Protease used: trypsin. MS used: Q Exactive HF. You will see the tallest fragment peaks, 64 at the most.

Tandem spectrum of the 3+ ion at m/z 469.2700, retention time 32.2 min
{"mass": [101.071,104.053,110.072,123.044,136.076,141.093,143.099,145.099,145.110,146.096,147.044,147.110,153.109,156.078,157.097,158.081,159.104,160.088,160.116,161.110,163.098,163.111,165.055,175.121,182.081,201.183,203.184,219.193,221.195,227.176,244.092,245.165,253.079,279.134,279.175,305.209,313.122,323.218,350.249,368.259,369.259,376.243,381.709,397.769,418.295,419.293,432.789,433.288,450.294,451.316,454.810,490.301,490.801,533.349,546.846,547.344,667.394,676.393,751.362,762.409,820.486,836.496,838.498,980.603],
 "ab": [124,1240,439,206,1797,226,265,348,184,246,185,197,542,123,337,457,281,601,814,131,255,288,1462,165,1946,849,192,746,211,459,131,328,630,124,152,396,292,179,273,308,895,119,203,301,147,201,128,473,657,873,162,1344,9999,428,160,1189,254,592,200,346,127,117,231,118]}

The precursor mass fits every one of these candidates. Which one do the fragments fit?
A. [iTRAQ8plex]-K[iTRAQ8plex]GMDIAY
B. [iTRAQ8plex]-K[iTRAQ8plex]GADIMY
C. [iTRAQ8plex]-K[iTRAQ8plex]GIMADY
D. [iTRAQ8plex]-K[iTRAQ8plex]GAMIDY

Final answer: B, [iTRAQ8plex]-K[iTRAQ8plex]GADIMY. Matching the b and y ions to the spectrum gives 3 for A, 8 for B, 3 for C and 4 for D.

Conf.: 99%
Peaks accounted for:
mz,ion
490.801,b_4++
182.081,y_1+
136.076,Y immonium
104.053,M immonium
547.344,b_5++
369.259,b_1++
433.288,b_3++
305.209,tag ion
397.769,b_2++
313.122,y_2+
244.092,GAD internal
980.603,b_4+